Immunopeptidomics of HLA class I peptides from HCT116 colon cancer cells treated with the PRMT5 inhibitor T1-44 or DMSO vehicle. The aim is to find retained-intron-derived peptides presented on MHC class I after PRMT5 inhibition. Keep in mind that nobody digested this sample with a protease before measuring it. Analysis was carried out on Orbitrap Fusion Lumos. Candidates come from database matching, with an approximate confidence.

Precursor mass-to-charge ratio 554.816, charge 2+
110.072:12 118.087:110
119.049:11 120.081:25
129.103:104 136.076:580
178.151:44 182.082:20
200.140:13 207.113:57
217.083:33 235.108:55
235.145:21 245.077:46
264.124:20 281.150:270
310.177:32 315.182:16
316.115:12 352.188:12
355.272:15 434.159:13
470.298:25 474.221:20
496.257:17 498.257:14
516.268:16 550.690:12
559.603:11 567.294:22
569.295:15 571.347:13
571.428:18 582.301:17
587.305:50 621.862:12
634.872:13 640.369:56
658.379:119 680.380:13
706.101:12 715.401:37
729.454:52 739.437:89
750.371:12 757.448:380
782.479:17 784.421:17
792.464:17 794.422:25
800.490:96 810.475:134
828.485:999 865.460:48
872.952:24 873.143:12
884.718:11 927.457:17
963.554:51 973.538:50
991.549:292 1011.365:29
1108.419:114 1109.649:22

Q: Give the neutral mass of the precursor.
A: From (m/z − 1.00728) × 2 we get 1107.617 Da.

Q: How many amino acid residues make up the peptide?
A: The peptide has 10 residues.

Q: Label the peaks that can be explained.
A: y1 +V = 118.09, y2 +Y = 281.15, y3 +A = 352.19, b3 +KIL = 355.27, b4 +D = 470.30, b5 +T = 571.35, b6 +S = 658.38, b7 +V = 757.45, b8 +A = 828.49, b9 +Y = 991.55, b6-H2O = 640.37, b7-H2O = 739.44, b8-H2O = 810.48, b9-H2O = 973.54, a7 = 729.45, a8 = 800.49, a9 = 963.55, AY-CO internal = 207.11, DT internal = 217.08, AY internal = 235.11, Imm-Y = 136.08

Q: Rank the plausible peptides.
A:
  KILDTSVAYV (very high)
Apparently also in the isolation window: DEANIAWKY [z=2] - y1 = 182.08, b2 = 245.08, y2 = 310.18, b3 = 316.12, y3 = 496.26, y4 = 567.29, y5 = 680.38, y6 = 794.42, y7 = 865.46